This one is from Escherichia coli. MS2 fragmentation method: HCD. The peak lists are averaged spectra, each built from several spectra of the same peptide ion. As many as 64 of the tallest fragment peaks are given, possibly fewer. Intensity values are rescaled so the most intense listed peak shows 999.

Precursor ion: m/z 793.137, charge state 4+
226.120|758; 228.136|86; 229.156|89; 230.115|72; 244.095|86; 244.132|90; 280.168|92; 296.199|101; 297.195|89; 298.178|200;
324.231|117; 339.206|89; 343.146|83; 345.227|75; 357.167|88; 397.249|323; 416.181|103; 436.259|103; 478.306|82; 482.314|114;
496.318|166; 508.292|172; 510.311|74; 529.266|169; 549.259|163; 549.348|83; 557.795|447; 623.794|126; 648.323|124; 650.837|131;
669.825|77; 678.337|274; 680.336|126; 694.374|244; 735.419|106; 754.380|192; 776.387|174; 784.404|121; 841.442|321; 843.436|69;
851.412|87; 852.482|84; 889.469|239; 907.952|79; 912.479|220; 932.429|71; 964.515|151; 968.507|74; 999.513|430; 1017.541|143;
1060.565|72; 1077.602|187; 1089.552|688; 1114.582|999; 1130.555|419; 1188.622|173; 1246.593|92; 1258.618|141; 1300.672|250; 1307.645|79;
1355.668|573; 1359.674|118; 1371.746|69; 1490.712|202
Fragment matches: 226.120 (int AAT-18); 244.132 (int AAT); 339.206 (b4-18); 343.146 (int MPN); 345.227 (y3); 357.167 (int PQM); 508.292 (y4); 623.794 (b12^2); 669.825 (y11-17^2); 678.337 (y11^2); 680.336 (b13^2); 694.374 (y5); 841.442 (y6); 851.412 (b16^2); 907.952 (b17^2); 912.479 (y7); 932.429 (b9); 999.513 (y8); 1130.555 (y9); 1246.593 (b12); 1258.618 (y10); 1355.668 (y11); 1359.674 (b13); 1490.712 (b14)
Candidate peptides:
1. IAATM(ox)DNAQKGEIMPNIPQMSAFWYAVR | 99%
Modified residues: oxidation on M5 | Monoisotopic mass: 3168.5195 Da | Intensity explained: 42% | Order taken from the database: I1-Q9, K10-E12, P15-N16, A26-R28